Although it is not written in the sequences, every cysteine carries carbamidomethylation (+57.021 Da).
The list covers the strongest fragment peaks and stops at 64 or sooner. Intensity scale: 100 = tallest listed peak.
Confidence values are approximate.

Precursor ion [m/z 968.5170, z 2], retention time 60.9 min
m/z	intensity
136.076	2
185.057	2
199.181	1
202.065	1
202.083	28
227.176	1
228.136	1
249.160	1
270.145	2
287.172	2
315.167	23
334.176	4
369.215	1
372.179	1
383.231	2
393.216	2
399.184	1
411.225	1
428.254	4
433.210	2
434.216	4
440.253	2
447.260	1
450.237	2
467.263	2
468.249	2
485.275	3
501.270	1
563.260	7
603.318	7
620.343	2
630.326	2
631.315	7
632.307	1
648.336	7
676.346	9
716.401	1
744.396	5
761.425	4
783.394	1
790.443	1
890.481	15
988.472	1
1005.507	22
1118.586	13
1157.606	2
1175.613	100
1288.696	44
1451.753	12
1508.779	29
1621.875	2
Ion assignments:
y3 434.216
y4 563.260
y5 676.346
y7 890.481
y8 1005.507
y9 1118.586
y10 1175.613
y11 1288.696
y12 1451.753
y13 1508.779
y14 1621.875
b2 202.083
b3 315.167
b4 428.254
b5 485.275
b6 648.336
b7 761.425
y8-NH3 988.472
y10-H2O 1157.606
b2-NH3 185.057
b4-NH3 411.225
b5-H2O 467.263
b5-NH3 468.249
b6-H2O 630.326
b6-NH3 631.315
b7-NH3 744.396
a3 287.172
a6 620.343
LL-CO internal 199.181
LL internal 227.176
NL internal 228.136
LGY internal 334.176
LLGY internal 447.260
imm. Y 136.076
Peptide matches:
  SNLLGYIGIDTIIEQMR (99%)
Modifications: none; Molecular formula: C85H142N22O27S; Calculated monoisotopic mass: 1935.0135 Da; Organism: Homo sapiens; Precursor neutral mass: 1935.019 Da

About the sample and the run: organism=Homo sapiens. Fragmented by HCD.